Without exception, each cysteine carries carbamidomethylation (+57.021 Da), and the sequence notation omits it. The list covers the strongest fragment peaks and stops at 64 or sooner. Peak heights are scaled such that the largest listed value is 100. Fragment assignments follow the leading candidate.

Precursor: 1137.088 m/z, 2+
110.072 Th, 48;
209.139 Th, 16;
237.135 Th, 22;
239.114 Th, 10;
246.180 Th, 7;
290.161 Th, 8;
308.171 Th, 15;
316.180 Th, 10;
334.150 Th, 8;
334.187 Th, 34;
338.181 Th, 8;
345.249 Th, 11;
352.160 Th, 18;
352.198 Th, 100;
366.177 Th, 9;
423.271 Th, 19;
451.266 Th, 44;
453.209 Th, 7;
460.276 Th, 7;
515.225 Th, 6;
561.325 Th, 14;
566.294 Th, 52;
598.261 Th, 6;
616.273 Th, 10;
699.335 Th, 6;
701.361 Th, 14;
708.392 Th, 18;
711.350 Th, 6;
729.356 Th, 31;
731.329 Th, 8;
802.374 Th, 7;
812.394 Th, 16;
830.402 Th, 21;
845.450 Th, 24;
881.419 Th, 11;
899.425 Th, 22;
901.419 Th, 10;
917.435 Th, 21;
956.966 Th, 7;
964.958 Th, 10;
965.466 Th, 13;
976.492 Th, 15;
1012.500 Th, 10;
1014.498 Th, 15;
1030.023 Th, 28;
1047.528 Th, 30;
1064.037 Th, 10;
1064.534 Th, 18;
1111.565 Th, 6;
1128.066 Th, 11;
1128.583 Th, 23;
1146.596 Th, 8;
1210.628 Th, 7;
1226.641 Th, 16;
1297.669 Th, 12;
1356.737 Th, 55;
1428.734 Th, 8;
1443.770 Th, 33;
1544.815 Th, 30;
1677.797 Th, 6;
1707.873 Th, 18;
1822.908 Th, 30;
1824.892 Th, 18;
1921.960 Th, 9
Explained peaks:
  110.072 imm(H)
  209.139 internal HV-CO
  237.135 internal HV
  239.114 internal TH
  246.180 y2
  334.187 b3-H2O
  338.181 internal THV
  345.249 y3
  352.160 internal HVN(+0.98)
  352.198 b3
  423.271 a4
  451.266 b4
  453.209 internal THVN(+0.98)
  460.276 y4
  515.225 internal HVN(+0.98)Y
  561.325 y5
  566.294 b5
  701.361 a6
  708.392 y6
  711.350 b6-H2O
  729.356 b6
  812.394 b7-H2O
  830.402 b7
  845.450 y7
  899.425 b8-H2O
  917.435 b8
  964.958 b17²⁺
  965.466 b17²⁺ iso1
  976.492 y8
  1014.498 b9
  1030.023 y18²⁺
  1047.528 y9
  1064.037 b19²⁺
  1064.534 b19²⁺ iso1
  1128.583 p-NH3²⁺
  1146.596 y10
  1226.641 b11
  1297.669 b12
  1356.737 y12
  1443.770 y13
  1544.815 y14
  1707.873 y15
  1822.908 y16
  1921.960 y17
Rank 1: LTHVN(+0.98)YTSPLVAMHFTDVVK, probability 99%
Monoisotopic mass: 2272.1562 Da; Share of listed intensity explained: 84%; Cleavages seen: 18 of 19; Protein: Protein ATP1B4 (ATP1B4, Q9UN42); Location: 302-321; Taxon: Homo sapiens; Measured neutral mass: 2272.161 Da; Residues whose order the peaks leave open: L1-T2

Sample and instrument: The analysed material came from Homo sapiens. The proteins underwent trypsin digestion. Peptide fragmentation: HCD.